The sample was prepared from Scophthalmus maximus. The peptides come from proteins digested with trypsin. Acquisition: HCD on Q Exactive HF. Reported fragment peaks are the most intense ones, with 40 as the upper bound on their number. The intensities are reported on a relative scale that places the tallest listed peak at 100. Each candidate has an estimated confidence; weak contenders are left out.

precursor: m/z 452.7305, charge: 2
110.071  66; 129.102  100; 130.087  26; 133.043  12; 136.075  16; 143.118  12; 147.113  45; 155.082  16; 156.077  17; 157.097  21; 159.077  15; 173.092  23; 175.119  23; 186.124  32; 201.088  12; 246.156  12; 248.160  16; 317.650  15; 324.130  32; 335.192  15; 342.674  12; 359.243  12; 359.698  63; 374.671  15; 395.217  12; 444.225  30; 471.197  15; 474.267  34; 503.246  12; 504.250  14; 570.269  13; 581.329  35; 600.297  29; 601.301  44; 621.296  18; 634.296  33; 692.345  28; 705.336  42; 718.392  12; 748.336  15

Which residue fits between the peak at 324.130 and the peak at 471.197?
Spacing 147.067 -> phenylalanine (F), residue mass 147.068.

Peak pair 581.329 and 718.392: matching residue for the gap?
The gap comes to 137.063. The residue that fits is histidine (H), residue mass 137.059.

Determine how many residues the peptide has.
Residues: 8.

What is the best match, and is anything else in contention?
1) DAHFVSTK (prob. 99%)

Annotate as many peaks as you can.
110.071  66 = H immonium; 129.102  100 = y(1)-H2O; 130.087  26 = y(1)-NH3; 133.043  12 = n/a; 136.075  16 = n/a; 143.118  12 = n/a; 147.113  45 = y(1); 155.082  16 = n/a; 156.077  17 = n/a; 157.097  21 = n/a; 159.077  15 = a(2); 173.092  23 = n/a; 175.119  23 = n/a; 186.124  32 = n/a; 201.088  12 = n/a; 246.156  12 = n/a; 248.160  16 = y(2); 317.650  15 = n/a; 324.130  32 = b(3); 335.192  15 = y(3); 342.674  12 = n/a; 359.243  12 = n/a; 359.698  63 = y(6) 2+; 374.671  15 = n/a; 395.217  12 = y(7) 2+; 444.225  30 = n/a; 471.197  15 = b(4); 474.267  34 = n/a; 503.246  12 = n/a; 504.250  14 = n/a; 570.269  13 = b(5); 581.329  35 = y(5); 600.297  29 = n/a; 601.301  44 = n/a; 621.296  18 = n/a; 634.296  33 = n/a; 692.345  28 = n/a; 705.336  42 = n/a; 718.392  12 = y(6); 748.336  15 = n/a

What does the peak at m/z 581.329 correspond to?
m/z 581.329 is y(5): the last 5 residues (FVSTK), charge 1+.

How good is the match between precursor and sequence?
m/z calculated: 452.7298. Resulting error: +1.6 ppm.

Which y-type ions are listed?
y1, y2, y3, y5, y6 and y7.